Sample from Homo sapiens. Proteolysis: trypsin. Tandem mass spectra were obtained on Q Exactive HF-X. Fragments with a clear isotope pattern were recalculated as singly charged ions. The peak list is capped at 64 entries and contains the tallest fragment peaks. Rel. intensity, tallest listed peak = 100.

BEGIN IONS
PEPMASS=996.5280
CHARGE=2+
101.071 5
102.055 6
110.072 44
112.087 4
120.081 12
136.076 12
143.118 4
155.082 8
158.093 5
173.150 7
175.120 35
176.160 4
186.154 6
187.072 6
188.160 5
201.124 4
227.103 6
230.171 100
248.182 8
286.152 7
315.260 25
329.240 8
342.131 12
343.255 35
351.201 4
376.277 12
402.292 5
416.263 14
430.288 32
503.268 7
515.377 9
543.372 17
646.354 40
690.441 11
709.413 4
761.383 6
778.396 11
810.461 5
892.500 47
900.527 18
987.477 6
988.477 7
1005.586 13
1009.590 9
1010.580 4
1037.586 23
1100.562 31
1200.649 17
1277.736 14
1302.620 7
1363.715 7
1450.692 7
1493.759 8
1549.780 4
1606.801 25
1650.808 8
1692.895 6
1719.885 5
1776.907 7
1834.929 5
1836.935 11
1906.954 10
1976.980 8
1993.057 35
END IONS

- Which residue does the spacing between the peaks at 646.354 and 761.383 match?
  Gap of 115.029 observed, consistent with residue mass 115.027 for aspartate (D).

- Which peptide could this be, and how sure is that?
  (tmt)-LSLFSDLPEDTELQR
Estimated probability: 99%
Runners-up: -

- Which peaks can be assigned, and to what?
  175.120 -> y1, 416.263 -> y3, 646.354 -> y5, 761.383 -> y6, 987.477 -> y8, 1100.562 -> y9, 1302.620 -> y11, 343.255 -> b1, 430.288 -> b2, 543.372 -> b3, 690.441 -> b4, 892.500 -> b6, 1005.586 -> b7, 158.093 -> y1-17, 286.152 -> y2-17, 315.260 -> a1, 402.292 -> a2, 515.377 -> a3, 201.124 -> int SL, 227.103 -> int PE, 342.131 -> int PED, 101.071 -> immonium Q, 102.055 -> immonium E, 112.087 -> immonium R-17, 120.081 -> immonium F, 230.171 -> cleaved tag, 988.477 -> y8 13C